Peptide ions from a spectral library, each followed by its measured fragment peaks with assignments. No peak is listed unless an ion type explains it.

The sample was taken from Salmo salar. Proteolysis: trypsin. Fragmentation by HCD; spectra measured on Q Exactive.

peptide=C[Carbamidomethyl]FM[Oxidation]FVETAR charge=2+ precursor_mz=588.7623
	102.0554[8] imm. E
	120.0810[47] imm. F
	133.0431[30] a1
	158.0927[10] y1-NH3
	175.1192[62] y1
	246.1563[11] y2
	280.1116[100] a2
	308.1072[30] b2
	347.2041[23] y3
	391.1428[21] b3-CH4SO
	437.1273[6] b3-H2O
	455.1409[14] b3
	476.2467[49] y4
	556.7630[9] p-CH4SO²⁺
	575.3149[40] y5
	722.3823[70] y6
	805.4227[46] y7-CH4SO
	869.4188[13] y7
How sure: 99%

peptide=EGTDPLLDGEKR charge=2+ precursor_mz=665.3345
	102.0555[3] a1
	158.0940[2] y1-NH3
	159.0760[5] a2
	169.0606[20] b2-H2O
	175.1189[38] y1
	183.1491[39] internal-PL-CO
	185.0915[4] internal-DP-CO
	187.0712[16] b2
	199.0716[7] internal-TD-H2O
	211.1441[23] internal-PL
	213.0863[4] internal-DP
	217.0821[7] internal-TD
	270.1086[24] b3-H2O
	286.1873[2] y2-NH3
	288.1184[7] b3
	303.2141[36] y2
	324.2275[4] internal-PLL
	326.1703[4] internal-DPL
	359.1991[4] y6²⁺
	385.1348[26] b4-H2O
	403.1460[9] b4
	415.7393[6] y7²⁺
	439.2553[5] internal-DPLL
	455.2651[5] y8-H2O²⁺
	464.2668[100] y8²⁺
	482.1895[17] b5-H2O
	489.2780[48] y4
	521.7787[5] y9²⁺
	587.2796[2] y5-NH3
	595.2706[3] b6-H2O
	600.8153[4] y11²⁺
	604.3051[46] y5
	656.3333[10] p-H2O²⁺
	699.3724[3] y6-H2O
	700.3572[2] y6-NH3
	717.3893[59] y6
	726.3602[3] b7
	830.4735[20] y7
	909.5125[4] y8-H2O
	910.5026[3] y8-NH3
	927.5248[83] y8
	1042.5476[7] y9
How sure: 99%

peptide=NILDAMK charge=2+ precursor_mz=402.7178
	104.0534[7] imm. M
	129.1024[22] y1-H2O
	130.0863[15] y1-NH3
	147.1129[30] y1
	175.0898[2] internal-AM-CO
	187.0713[2] internal-DA
	200.1394[100] a2
	201.1234[4] internal-LD-CO
	203.0848[1] internal-AM
	228.1345[10] b2
	229.1182[12] internal-LD
	260.1423[2] y2-H2O
	278.1534[16] y2
	289.1556[3] y5²⁺
	300.1553[26] internal-LDA
	318.1111[2] internal-DAM
	337.1873[2] y6-NH3²⁺
	349.1915[22] y3
	431.1948[2] internal-LDAM
	446.2063[1] y4-H2O
	464.2174[20] y4
	559.2877[1] y5-H2O
	577.3014[38] y5
	690.3891[2] y6
How sure: 99%

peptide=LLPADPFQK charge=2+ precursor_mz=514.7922
	101.0712[15] imm. Q
	120.0807[29] imm. F
	129.1021[32] y1-H2O
	130.0861[18] y1-NH3
	147.1124[30] y1
	199.1801[100] a2
	227.1747[20] b2
	257.1603[12] y2-H2O
	258.1437[20] y2-NH3
	275.1706[19] y2
	284.1234[50] internal-PAD
	360.1537[4] internal-DPF
	373.1853[24] internal-PFQ
	381.1779[7] internal-PADP
	401.7075[71] y7²⁺
	422.2387[6] y3
	488.2125[3] internal-DPFQ
	501.2773[3] y4-H2O
	502.2670[5] y4-NH3
	519.2915[97] y4
	528.2460[9] internal-PADPF
	634.3172[20] y5
	656.3038[8] internal-PADPFQ
	705.3528[25] y6
	802.4058[40] y7
How sure: 99%

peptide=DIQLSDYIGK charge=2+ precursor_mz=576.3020
	101.0715[19] imm. Q
	129.1024[14] y1-H2O
	130.0863[6] y1-NH3
	136.0758[20] imm. Y
	143.1178[8] internal-IG-CO
	147.1129[11] y1
	171.1130[4] internal-IG
	186.1237[5] y2-H2O
	187.1072[2] y2-NH3
	201.1234[100] a2
	203.0650[2] internal-SD
	204.1343[26] y2
	211.1072[1] b2-H2O
	214.1555[4] internal-IQ-CO
	229.1183[17] b2
	242.1494[6] internal-IQ
	251.1027[2] internal-DY-CO
	279.0972[1] internal-DY
	298.1399[2] internal-LSD-H2O
	316.1490[4] internal-LSD
	317.2185[11] y3
	357.1769[9] b3
	366.1297[9] internal-SDY
	470.2628[1] b4
	479.2134[5] internal-LSDY
	480.2815[10] y4
	595.3092[4] y5
	682.3404[18] y6
	795.4257[13] y7
	905.4700[3] y8-H2O
	906.4568[9] y8-NH3
	923.4833[4] y8
How sure: 99%

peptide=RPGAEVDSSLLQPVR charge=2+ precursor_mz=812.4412
	101.0711[4] imm. Q
	112.0874[9] imm. R-NH3
	129.0662[2] internal-GA
	155.0814[5] internal-PG
	157.1081[22] y1-H2O
	158.0929[4] y1-NH3
	169.1337[7] internal-PV-CO
	175.1188[31] y1
	183.0775[2] internal-AE-H2O
	197.1287[6] internal-PV
	201.0859[2] internal-AE
	214.1547[3] internal-LQ-CO
	226.1188[2] internal-QP
	242.1517[3] internal-LQ
	254.1611[19] b2
	354.2137[26] y3-NH3
	371.2386[12] y3
	482.2720[3] y4-NH3
	497.7514[8] b10-H2O²⁺
	499.3020[4] y4
	506.7588[3] b10²⁺
	511.2673[7] b5
	563.2958[3] b11²⁺
	592.3182[3] b6-H2O
	708.3365[5] b7-NH3
	725.3571[30] b7
	803.4375[58] p-H2O²⁺
	803.9335[100] p-NH3²⁺
	899.5345[38] y8
	1012.4990[7] b10
	1014.5569[4] y9
	1113.6100[5] y10
	1125.5896[5] b11
	1236.6346[5] b12-NH3
	1253.6456[11] b12
	1370.7218[9] y13
	1421.7751[3] a14
	1449.7710[4] b14
	1467.7810[14] y14
How sure: 99%